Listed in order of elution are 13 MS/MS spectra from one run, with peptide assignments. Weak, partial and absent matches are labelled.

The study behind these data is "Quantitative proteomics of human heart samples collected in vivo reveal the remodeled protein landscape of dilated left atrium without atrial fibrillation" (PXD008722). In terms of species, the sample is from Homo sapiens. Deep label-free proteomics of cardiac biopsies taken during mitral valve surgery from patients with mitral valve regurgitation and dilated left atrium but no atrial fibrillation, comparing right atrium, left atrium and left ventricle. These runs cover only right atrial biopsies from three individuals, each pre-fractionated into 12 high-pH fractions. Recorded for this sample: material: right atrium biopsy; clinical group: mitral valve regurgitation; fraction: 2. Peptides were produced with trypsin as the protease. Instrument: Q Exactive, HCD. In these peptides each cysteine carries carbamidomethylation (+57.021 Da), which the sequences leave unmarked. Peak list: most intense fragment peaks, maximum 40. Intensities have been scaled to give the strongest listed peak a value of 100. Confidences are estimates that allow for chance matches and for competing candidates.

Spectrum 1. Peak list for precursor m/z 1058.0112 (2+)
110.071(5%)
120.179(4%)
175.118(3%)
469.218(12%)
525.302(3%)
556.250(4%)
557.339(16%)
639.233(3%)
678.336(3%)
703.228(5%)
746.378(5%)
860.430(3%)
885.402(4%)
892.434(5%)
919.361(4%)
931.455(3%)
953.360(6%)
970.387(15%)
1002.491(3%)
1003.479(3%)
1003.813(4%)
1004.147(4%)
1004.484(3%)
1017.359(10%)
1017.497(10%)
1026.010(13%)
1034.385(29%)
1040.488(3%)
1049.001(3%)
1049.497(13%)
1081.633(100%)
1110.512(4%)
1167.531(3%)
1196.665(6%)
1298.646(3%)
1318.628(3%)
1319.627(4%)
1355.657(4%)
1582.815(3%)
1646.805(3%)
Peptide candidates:
* W[+31.9898]LHSM[+15.9949]TDDPPTTKPLTAR, probability 40%
Assignments: y10 at 1081.633, b8 at 1034.385, y5 at 557.339, b8-CH4SO at 970.387, prec-NH3^2 at 1049.497, prec-CH4SO^2 at 1026.010, b3 at 469.218, y11 at 1196.665, imm. H at 110.071, y16^2 at 892.434, b4 at 556.250, b7 at 919.361, int. PPTTK at 525.302, y15 at 1646.805, y16-CH4SO^2 at 860.430, y1 at 175.118, prec-H2O^2 at 1049.001

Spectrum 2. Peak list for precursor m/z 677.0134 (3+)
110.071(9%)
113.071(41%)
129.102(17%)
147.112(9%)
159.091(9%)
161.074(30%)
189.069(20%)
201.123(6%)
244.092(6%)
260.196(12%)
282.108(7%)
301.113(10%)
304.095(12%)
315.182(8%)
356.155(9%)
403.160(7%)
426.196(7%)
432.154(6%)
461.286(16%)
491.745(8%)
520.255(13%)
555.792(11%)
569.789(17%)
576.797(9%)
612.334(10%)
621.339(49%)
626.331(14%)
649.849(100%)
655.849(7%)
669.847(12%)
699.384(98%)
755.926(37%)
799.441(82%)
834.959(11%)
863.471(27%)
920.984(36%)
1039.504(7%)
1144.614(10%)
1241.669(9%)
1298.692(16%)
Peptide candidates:
* GMDGASIVGPP[+15.9949]GPRGPP[+15.9949]GHIK, probability 55%
Assignments: y13^2 at 649.849, y14^2 at 699.384, y16^2 at 799.441, y12^2 at 621.339, y15^2 at 755.926, y19^2 at 920.984, a2 at 161.074, y18^2 at 863.471, b2 at 189.069, y1-H2O at 129.102, y13 at 1298.692, b3 at 304.095, y2 at 260.196, y17^2 at 834.959, y11 at 1144.614, y12 at 1241.669, imm. H at 110.071, y1 at 147.112, b5 at 432.154, int. SI at 201.123, int. DGA at 244.092

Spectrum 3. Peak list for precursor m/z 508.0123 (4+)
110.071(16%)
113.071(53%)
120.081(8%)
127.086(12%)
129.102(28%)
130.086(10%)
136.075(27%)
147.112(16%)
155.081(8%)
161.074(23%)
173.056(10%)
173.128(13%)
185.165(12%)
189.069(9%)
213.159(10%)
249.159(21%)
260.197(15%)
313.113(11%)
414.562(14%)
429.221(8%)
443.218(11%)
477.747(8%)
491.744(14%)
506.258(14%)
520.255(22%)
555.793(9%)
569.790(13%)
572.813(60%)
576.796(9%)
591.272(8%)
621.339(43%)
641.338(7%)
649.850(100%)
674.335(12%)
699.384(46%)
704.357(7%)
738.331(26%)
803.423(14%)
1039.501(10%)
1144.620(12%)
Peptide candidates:
* GMDGASIVGPP[+15.9949]GPRGPP[+15.9949]GHIK, probability 30%
Assignments: y13^2 at 649.850, y11^2 at 572.813, y14^2 at 699.384, y12^2 at 621.339, y1-H2O at 129.102, a2 at 161.074, y1 at 147.112, imm. H at 110.071, y2 at 260.197, y12^3 at 414.562, int. GP-CO at 127.086, int. IV-CO at 185.165, y11 at 1144.620, y1-NH3 at 130.086, int. IV at 213.159, int. DG at 173.056, b2 at 189.069, int. GP at 155.081, y13-NH3^2 at 641.338

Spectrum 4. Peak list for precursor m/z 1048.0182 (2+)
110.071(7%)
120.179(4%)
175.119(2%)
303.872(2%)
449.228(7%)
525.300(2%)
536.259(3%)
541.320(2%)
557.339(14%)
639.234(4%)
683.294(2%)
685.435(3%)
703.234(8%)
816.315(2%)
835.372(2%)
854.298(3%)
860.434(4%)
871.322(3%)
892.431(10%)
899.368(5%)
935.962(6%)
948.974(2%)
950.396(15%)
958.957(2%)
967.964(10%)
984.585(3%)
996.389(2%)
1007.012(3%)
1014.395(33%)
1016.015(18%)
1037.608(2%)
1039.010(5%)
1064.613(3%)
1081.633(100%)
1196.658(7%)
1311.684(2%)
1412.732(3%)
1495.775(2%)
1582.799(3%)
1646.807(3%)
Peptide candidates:
* [+27.9949]-WLHSMTDDPPTTKPLTAR, probability 35%
Assignments: y10 at 1081.633, b8 at 1014.395, y5 at 557.339, imm. H at 110.071, y11 at 1196.658, b7 at 899.368, prec-H2O^2 at 1039.010, y13 at 1412.732, y9 at 984.585, y6 at 685.435, y10-NH3 at 1064.613, int. PPTTK at 525.300, b8-H2O at 996.389, y12 at 1311.684, y10^2 at 541.320, b5 at 683.294, y1 at 175.119

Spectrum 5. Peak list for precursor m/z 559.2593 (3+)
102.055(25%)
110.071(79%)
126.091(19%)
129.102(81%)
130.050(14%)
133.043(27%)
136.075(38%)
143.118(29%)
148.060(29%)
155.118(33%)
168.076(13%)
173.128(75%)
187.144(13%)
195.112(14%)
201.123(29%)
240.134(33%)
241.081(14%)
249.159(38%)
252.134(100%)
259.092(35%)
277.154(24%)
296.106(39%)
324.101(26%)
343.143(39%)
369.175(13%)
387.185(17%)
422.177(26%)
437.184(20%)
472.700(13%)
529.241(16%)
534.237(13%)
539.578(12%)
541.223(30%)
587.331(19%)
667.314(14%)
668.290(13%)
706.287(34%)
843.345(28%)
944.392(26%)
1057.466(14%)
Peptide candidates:
* S[-18.0106]LCYIITHGDEKEE, probability 85%
Assignments: imm. H at 110.071, b3 at 343.143, imm. Y at 136.075, y2-H2O at 259.092, y6 at 706.287, a2 at 155.118, y1 at 148.060, y7 at 843.345, imm. C(cam) at 133.043, y7^2 at 422.177, y8 at 944.392, imm. E at 102.055, int. LCY at 437.184, y3-H2O at 387.185, y9^2 at 529.241, y11^2 at 667.314, y1-H2O at 130.050, y4 at 534.237, y8^2 at 472.700

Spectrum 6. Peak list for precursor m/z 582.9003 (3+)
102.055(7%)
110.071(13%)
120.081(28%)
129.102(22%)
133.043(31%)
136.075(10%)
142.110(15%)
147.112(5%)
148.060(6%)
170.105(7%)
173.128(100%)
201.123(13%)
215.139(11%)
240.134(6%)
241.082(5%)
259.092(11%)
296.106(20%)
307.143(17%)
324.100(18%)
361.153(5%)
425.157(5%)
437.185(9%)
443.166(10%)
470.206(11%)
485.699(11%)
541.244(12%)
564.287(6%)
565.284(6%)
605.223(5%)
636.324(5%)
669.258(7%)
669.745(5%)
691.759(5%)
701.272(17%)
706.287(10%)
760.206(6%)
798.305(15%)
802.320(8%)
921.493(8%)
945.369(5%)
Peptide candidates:
* SW[+31.9898]HPEEFTCAYCK, probability 85%
Assignments: imm. C(cam) at 133.043, imm. F at 120.081, y1-H2O at 129.102, y2 at 307.143, y5 at 701.272, b6 at 798.305, imm. H at 110.071, y4 at 541.244, y3 at 470.206, b3 at 443.166, imm. Y at 136.075, y6 at 802.320, b5 at 669.258, imm. E at 102.055, b7 at 945.369, b3-H2O at 425.157, y1 at 147.112

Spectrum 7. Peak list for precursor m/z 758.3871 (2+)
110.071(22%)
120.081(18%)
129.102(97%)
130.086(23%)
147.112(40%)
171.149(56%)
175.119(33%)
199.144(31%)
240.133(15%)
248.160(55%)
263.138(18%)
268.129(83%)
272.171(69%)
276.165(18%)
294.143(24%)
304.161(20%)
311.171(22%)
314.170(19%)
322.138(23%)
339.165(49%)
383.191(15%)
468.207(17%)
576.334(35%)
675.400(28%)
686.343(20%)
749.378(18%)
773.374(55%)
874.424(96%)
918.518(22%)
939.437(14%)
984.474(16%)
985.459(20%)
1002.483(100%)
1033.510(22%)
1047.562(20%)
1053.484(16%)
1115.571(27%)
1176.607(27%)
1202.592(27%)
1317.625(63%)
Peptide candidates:
* VVDSLQTSLD[-18.0106]AETR, probability 70%
* VVDSLQTSLDAE[-18.0106]TR, probability 15%
The fragments leave the site open.
Assignments, assuming the first: y9 at 1002.483, y8 at 874.424, y12 at 1317.625, a2 at 171.149, y7 at 773.374, y1 at 175.119, b2 at 199.144, y11 at 1202.592, y10 at 1115.571, y9-NH3 at 985.459, y6 at 686.343, b3 at 314.170, y2 at 276.165, prec-H2O^2 at 749.378, y9-H2O at 984.474, b4-H2O at 383.191

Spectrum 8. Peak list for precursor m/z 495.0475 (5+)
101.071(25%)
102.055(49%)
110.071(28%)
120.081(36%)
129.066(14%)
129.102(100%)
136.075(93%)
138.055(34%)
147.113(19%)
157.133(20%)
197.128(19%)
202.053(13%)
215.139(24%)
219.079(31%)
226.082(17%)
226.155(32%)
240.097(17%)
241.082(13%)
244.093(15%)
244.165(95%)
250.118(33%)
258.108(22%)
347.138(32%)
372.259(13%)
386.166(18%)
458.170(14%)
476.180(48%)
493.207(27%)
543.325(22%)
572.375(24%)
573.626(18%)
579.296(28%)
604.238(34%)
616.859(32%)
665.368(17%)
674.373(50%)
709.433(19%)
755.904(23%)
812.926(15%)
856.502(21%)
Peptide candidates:
* AM[+15.9949]QEQLENYDFTKFHSLKPK via the M+1 peak, probability 99%
Assignments: y1-H2O at 129.102, y2 at 244.165, imm. Y at 136.075, y11^2 at 674.373, imm. E at 102.055, b4 at 476.180, imm. F at 120.081, b5 at 604.238, y2-H2O at 226.155, b3 at 347.138, y10^2 at 616.859, b2 at 219.079, imm. H at 110.071, imm. Q at 101.071, y5 at 572.375, y12^2 at 755.904, int. QE at 258.108, y9^2 at 543.325, y7 at 856.502, y6 at 709.433, y1 at 147.113, int. QEQ at 386.166, int. QE-H2O at 240.097, y11-H2O^2 at 665.368, int. EN-H2O at 226.082, y13^2 at 812.926, int. EN at 244.093, b4-H2O at 458.170, y3 at 372.259

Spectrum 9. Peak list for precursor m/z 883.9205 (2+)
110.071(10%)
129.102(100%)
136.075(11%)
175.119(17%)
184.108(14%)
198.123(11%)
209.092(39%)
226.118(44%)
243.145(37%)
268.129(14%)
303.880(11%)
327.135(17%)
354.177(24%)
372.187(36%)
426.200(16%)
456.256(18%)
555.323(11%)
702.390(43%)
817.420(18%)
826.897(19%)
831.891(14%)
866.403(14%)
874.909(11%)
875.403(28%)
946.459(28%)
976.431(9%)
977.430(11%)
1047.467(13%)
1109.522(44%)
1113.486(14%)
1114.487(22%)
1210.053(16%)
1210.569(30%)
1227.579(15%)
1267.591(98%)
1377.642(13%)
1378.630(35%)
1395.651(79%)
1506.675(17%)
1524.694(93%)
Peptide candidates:
* NKEQGTYEDFVE[-18.0106]GLR, probability 85%
Assignments: y11 at 1267.591, y13 at 1524.694, y12 at 1395.651, y9 at 1109.522, b2-NH3 at 226.118, y6 at 702.390, b2 at 243.145, b3 at 372.187, y12-NH3 at 1378.630, y10 at 1210.569, y8 at 946.459, prec-NH3^2 at 875.403, b3-H2O at 354.177, y14^2 at 826.897, y7 at 817.420, y4 at 456.256, y1 at 175.119, y13-H2O at 1506.675, int. VE[-18.0106]G at 268.129, y12-H2O at 1377.642, y5 at 555.323, imm. Y at 136.075, prec-H2O^2 at 874.909

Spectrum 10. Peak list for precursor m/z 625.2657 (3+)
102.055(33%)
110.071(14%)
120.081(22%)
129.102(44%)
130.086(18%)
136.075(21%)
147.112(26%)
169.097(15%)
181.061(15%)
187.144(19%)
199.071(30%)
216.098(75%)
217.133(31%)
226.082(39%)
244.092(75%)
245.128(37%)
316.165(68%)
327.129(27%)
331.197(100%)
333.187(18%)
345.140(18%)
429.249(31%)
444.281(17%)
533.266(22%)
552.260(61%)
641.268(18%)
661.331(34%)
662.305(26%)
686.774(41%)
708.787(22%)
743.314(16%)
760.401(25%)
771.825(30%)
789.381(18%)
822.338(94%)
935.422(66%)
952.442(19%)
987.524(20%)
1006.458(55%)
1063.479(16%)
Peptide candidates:
* CGQ[+0.9840]CRFGALCEAETGR via the M+1 peak, probability 85%
Assignments: y7 at 822.338, y8 at 935.422, y9 at 1006.458, imm. E at 102.055, y6 at 662.305, imm. F at 120.081, y5 at 533.266, y3 at 333.187, y10 at 1063.479

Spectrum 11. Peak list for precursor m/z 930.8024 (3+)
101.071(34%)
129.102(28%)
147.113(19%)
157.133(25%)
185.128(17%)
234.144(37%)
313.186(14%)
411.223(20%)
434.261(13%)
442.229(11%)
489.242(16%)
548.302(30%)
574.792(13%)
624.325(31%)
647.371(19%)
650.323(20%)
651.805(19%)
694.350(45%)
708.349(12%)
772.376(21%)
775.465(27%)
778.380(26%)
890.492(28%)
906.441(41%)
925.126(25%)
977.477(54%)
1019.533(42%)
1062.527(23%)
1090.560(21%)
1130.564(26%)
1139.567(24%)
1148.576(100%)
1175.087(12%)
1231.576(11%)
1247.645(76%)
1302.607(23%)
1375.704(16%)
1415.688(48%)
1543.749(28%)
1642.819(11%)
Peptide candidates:
* ALQEAHQQALDD[-18.0106]LQVEEDKVNSLSK, probability 45%
* ALQEAHQQALD[-18.0106]DLQVEEDKVNSLSK, probability 45%
The fragments leave the site open.
Assignments, assuming the first: y10 at 1148.576, y11 at 1247.645, b9 at 977.477, b13 at 1415.688, y9 at 1019.533, b8 at 906.441, y2 at 234.144, imm. Q at 101.071, y11^2 at 624.325, y5 at 548.302, y8 at 890.492, b14 at 1543.749, y1-H2O at 129.102, y7 at 775.465, b7 at 778.380, y10-H2O at 1130.564, a2 at 157.133, prec-NH3^3 at 925.126, y20^2 at 1139.567, b12 at 1302.607, y19-NH3^2 at 1062.527, b14^2 at 772.376, b10 at 1090.560, b6 at 650.323, y1 at 147.113, b12^2 at 651.805, y6 at 647.371, b2 at 185.128, b9^2 at 489.242, y12 at 1375.704, b3 at 313.186, y4 at 434.261, y10^2 at 574.792, b13^2 at 708.349, y21^2 at 1175.087, b4 at 442.229, b15 at 1642.819

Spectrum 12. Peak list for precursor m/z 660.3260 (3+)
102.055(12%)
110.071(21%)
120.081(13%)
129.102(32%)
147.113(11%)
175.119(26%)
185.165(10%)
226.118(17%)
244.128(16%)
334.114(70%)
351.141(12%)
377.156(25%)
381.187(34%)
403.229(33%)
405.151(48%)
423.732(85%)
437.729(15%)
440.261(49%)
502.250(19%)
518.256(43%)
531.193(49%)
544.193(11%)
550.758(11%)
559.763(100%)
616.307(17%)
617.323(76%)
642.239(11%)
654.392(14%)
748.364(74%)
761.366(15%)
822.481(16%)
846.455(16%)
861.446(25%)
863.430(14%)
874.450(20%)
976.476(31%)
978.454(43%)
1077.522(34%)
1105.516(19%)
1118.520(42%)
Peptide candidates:
* HRLQN[-17.0265]EIEDLMVDVER, probability 55%
* HRLQ[-17.0265]NEIEDLMVDVER, probability 15%
The fragments leave the site open.
Assignments, assuming the first: b9^2 at 559.763, y5 at 617.323, y6 at 748.364, y4 at 518.256, b9 at 1118.520, b6^2 at 381.187, y3 at 403.229, y8 at 976.476, y1 at 175.119, y7 at 861.446, imm. H at 110.071, b7 at 874.450, y9 at 1105.516, b8^2 at 502.250, b10^2 at 616.307, a7 at 846.455, b7^2 at 437.729, b6 at 761.366, imm. E at 102.055, b9-H2O^2 at 550.758

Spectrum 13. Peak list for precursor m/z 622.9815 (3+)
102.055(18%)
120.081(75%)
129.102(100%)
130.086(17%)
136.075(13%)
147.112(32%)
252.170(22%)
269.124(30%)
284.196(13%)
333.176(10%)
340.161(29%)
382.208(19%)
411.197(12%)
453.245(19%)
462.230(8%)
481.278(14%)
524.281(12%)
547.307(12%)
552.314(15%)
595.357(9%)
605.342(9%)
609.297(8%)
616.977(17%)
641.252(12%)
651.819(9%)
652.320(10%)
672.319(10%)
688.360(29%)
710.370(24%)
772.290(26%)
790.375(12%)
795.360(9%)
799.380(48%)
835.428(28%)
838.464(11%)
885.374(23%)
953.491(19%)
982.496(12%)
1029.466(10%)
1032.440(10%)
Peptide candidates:
* [+27.9949]-LKGTEDELDKYSEALK, probability 40%
Assignments: y1-H2O at 129.102, y14^2 at 799.380, y1 at 147.112, y6 at 710.370, b2-H2O at 252.170, y8 at 953.491, imm. E at 102.055, prec-H2O^3 at 616.977, y1-NH3 at 130.086, imm. Y at 136.075, y14-H2O^2 at 790.375, y5 at 547.307, y7 at 838.464, b11-H2O^2+i at 652.320, b6 at 672.319, b9 at 1029.466, b11-H2O^2 at 651.819, b14-H2O^2 at 795.360